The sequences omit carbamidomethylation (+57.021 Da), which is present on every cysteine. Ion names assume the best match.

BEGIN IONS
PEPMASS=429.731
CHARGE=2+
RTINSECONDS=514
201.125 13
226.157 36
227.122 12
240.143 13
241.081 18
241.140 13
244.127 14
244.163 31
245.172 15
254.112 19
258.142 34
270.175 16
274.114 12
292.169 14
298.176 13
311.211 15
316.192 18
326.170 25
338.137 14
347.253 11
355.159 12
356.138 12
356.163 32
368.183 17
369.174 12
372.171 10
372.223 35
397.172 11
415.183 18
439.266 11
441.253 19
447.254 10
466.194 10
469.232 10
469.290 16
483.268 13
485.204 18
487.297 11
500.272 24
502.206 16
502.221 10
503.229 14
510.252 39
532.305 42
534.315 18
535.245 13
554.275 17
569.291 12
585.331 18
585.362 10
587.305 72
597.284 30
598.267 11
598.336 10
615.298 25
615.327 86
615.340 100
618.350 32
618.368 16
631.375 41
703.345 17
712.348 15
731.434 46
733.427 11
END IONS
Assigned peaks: 615.34: y_5 | 587.31: a_5 | 226.16: y_2-H2O | 372.22: y_6++ | 244.16: y_2 | 597.28: b_5-H2O | 615.30: b_5 | 500.27: int. KEEI | 712.35: b_6 | 244.13: b_2 | 355.16: b_3-H2O | 356.14: b_3-NH3 | 598.27: b_5-NH3 | 469.23: int. EEIP | 502.22: b_4
Candidate: DKEEIPK
Posterior probability: 0.95
Modified residues: none
Formula: C37H63N9O14
Calculated monoisotopic mass: 857.4494 Da
Cleavages seen: 5 of 6
Protein match: Putative aminopeptidase FrvX (SAMN05444388_1213, A0A1M5VX48)
Location: 130-136
Neutral mass: 857.447 Da

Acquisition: Source organism: Flavobacterium johnsoniae. Sample details: medium: CYE medium. The protease used was trypsin. Data were collected on timsTOF Pro.